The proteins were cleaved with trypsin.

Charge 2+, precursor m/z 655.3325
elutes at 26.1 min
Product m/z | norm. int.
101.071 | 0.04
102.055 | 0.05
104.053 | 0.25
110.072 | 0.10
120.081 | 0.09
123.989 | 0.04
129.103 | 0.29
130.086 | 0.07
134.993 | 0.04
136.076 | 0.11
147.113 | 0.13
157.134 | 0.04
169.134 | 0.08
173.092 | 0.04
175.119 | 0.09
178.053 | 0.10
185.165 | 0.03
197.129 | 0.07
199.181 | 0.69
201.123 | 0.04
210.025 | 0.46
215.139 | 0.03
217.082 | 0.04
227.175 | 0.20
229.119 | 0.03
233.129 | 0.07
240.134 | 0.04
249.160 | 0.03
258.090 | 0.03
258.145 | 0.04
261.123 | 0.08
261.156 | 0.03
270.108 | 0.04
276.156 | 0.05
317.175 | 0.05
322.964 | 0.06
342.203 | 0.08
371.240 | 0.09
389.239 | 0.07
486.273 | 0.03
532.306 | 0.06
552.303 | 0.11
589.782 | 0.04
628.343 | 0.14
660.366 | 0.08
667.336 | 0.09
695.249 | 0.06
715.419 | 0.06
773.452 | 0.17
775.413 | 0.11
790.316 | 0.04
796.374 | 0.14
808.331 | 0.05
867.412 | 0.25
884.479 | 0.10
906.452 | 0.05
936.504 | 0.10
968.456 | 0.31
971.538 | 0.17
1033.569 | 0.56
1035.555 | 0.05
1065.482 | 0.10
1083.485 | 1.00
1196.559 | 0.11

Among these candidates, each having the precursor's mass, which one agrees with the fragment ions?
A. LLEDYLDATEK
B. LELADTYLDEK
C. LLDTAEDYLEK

Candidate C, LLDTAEDYLEK.

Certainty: firm, 99%
Labelled peaks: y1 (147.113) | y2 (276.156) | y3 (389.239) | y4 (552.303) | y5 (667.336) | y6 (796.374) | y7 (867.412) | y8 (968.456) | y9 (1083.485) | y10 (1196.559) | b2 (227.175) | b3 (342.203) | y1-H2O (129.103) | y1-NH3 (130.086) | y2-H2O (258.145) | y9-H2O (1065.482) | y10-H2O^2 (589.782) | a2 (199.181) | internal TA (173.092) | internal LD-CO (201.123) | internal DT (217.082) | internal LD (229.119) | immonium E (102.055) | immonium Y (136.076)